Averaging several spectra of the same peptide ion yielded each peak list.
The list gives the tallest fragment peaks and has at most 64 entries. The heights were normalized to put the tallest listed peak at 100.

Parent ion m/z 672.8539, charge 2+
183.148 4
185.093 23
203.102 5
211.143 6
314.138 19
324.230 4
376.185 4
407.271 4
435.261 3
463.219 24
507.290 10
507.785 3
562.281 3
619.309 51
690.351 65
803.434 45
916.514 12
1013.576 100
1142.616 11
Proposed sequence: TTEPLLAGVSNDK
Reliability: near certain
Not ruled out: -
Elemental formula: C57H97N15O22
Calculated monoisotopic mass: 1343.6933 Da
Share of listed intensity explained: 98%
Residues whose order the peaks leave open: N11-K13
Fragment ions: {"y10": 1013.58, "y7": 690.35, "y6": 619.31, "y8": 803.43, "y4": 463.22, "b2-18": 185.09, "b3-18": 314.14, "y9": 916.51, "y11": 1142.62, "y10^2": 507.29, "internal PL": 211.14, "b2": 203.10, "internal PLL": 324.23, "internal PL-28": 183.15, "y3": 376.19, "y10^2 isotope": 507.79, "y5": 562.28}

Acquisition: The analysed material came from Zea mays. Tandem mass spectra were obtained by CID.